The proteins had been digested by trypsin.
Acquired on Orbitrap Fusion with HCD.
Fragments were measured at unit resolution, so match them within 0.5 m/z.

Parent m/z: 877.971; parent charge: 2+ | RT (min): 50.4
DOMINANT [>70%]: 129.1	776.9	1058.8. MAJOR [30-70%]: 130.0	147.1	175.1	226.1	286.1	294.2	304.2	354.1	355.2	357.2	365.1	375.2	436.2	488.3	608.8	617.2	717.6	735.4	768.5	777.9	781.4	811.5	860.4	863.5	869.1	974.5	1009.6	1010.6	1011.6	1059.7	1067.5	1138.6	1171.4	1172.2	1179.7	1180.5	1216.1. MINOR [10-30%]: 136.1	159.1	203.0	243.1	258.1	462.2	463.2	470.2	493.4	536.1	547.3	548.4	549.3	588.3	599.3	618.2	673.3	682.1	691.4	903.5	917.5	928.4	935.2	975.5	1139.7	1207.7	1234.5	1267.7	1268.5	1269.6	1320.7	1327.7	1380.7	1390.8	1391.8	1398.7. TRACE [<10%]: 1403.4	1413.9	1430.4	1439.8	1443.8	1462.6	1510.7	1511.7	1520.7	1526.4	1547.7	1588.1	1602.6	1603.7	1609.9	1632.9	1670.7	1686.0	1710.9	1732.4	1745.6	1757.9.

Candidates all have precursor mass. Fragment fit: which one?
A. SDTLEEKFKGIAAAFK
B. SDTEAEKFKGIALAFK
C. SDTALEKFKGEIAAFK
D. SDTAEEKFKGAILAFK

C, which is SDTALEKFKGEIAAFK.

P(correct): 99%
Explained peaks: {"y1": 147.1, "y2": 294.2, "y3": 365.1, "y4": 436.2, "y5": 549.3, "y7": 735.4, "y8": 863.5, "y9": 1010.6, "y10": 1138.6, "y11": 1267.7, "y12": 1380.7, "y14(2+)": 776.9, "b2": 203.0, "b3": 304.2, "b4": 375.2, "b5": 488.3, "b6": 617.2, "b13": 1390.8, "y1-18": 129.1, "b3-18": 286.1, "b4-18": 357.2, "b5-18": 470.2, "b6-18": 599.3, "b14-18": 1443.8, "a2": 175.1, "p-18(2+)": 869.1, "y9 M+1": 1011.6, "y10 M+1": 1139.7, "y11 M+1": 1268.5, "b13 M+1": 1391.8}